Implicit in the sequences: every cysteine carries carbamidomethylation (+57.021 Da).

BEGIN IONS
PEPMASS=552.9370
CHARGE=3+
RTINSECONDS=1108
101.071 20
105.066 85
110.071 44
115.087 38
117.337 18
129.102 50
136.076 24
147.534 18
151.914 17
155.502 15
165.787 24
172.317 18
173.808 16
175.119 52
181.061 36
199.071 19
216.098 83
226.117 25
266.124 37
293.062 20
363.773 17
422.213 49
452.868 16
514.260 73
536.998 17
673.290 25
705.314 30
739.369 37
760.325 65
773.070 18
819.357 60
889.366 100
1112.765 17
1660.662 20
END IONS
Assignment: KGDNVPQVNGENTER - fairly confident, 90%
Chemical formula: C66H109N23O27 | Precursor mass error: +1.7 ppm | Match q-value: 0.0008 | Protein's organism: Homo sapiens | Observed mass: 1655.789 Da
Fragment matches: 101.07 [immonium Q] | 175.12 [y1] | 514.26 [b5] | 705.31 [y6] | 739.37 [b7] | 819.36 [y7]

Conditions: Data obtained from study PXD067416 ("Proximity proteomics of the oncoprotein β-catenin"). The sample was prepared from Homo sapiens. Recorded for this sample: strain: HEK293T; material: cells, streptavidin pull-down of biotinylated proteins; treatment: biotin; dose: 500 µM biotin; time: 3 h biotin labelling; medium: DMEM with 10% fetal bovine serum. The sample was digested using trypsin. MS2 spectra: HCD, acquired on LTQ Orbitrap Velos.